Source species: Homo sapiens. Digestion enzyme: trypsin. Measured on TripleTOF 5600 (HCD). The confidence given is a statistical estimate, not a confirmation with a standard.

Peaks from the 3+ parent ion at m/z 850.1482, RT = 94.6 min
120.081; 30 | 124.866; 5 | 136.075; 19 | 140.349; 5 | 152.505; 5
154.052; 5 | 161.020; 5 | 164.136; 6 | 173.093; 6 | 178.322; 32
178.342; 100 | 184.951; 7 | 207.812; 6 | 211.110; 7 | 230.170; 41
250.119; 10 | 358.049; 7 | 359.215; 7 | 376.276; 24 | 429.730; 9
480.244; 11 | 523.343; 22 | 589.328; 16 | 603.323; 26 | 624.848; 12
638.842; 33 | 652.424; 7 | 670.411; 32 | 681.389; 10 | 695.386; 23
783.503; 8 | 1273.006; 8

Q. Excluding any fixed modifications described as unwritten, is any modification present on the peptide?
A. Yes, a TMT 6/10/11-plex tag on the N-terminus and a TMT 6/10/11-plex tag on K17.

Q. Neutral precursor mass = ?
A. 2547.423 Da = 3 × (m/z − 1.00728).

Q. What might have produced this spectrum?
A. [TMT6plex]-ELDRDTVFALVNYIFFK[TMT6plex] - 99%

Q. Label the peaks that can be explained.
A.
120.081 Imm-F
136.075 Imm-Y
230.170 intact tag
359.215 b(1)
376.276 y(1)
429.730 b(5) 2+
480.244 b(6) 2+
523.343 y(2)
603.323 b(8) 2+
638.842 b(9) 2+
670.411 y(3)
695.386 b(10) 2+
783.503 y(4)

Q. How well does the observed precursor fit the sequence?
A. Calc. m/z 850.1454, error +3.3 ppm.

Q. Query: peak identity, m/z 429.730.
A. Ion b(5) 2+ is the peak at m/z 429.730: the first 5 residues (ELDRD), charge 2+.

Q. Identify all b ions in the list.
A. b1, b5, b6, b8, b9 and b10.

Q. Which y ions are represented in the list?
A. y1, y2, y3 and y4.